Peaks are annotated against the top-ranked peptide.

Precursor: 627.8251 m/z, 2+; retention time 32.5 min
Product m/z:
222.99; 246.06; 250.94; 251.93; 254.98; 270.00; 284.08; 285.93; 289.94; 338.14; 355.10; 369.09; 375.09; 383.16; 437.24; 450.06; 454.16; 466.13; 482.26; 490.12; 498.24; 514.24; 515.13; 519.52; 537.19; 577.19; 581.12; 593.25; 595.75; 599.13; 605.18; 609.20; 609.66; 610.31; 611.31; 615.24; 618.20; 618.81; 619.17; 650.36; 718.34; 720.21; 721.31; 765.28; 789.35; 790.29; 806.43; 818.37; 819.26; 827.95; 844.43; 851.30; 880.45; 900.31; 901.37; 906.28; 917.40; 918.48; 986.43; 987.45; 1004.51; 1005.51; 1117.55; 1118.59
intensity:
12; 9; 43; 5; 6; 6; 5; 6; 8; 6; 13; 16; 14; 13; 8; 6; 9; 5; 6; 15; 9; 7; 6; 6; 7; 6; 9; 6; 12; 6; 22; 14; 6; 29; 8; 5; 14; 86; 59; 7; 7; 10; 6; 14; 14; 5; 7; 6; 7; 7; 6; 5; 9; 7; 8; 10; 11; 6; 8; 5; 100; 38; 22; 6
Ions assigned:
375.09	y3 +SLR
490.12	y4 +D
605.18	y5 +D
718.34	y6 +L
789.35	y7 +A
917.40	y8 +Q
1004.51	y9 +S
1117.55	y10 +L
250.94	b2 +HL
338.14	b3 +S
466.13	b4 +Q
537.19	b5 +A
650.36	b6 +L
765.28	b7 +D
383.16	b7^2
880.45	b8 +D
900.31	y8-NH3
986.43	y9-H2O
222.99	a2
618.81	parent-H2O^2
790.29	y7 iso1
918.48	y8 iso1
1005.51	y9 iso1
1118.59	y10 iso1
Candidate: HLSQALDDSLR
Reliability: 99%
Elemental formula: C52H87N17O19
Calculated monoisotopic mass: 1253.6364 Da
Error: -0.6 ppm
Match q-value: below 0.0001
Neutral mass: 1253.636 Da

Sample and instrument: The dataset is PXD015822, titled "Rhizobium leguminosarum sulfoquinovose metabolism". Biological source: Rhizobium cf. leguminosarum. Sample conditions: material: whole cell lysate; treatment: sulfoquinovose. The digestion used trypsin. Acquired on LTQ Orbitrap Elite with CID. The fragment scans are low resolution (about ±0.5 m/z).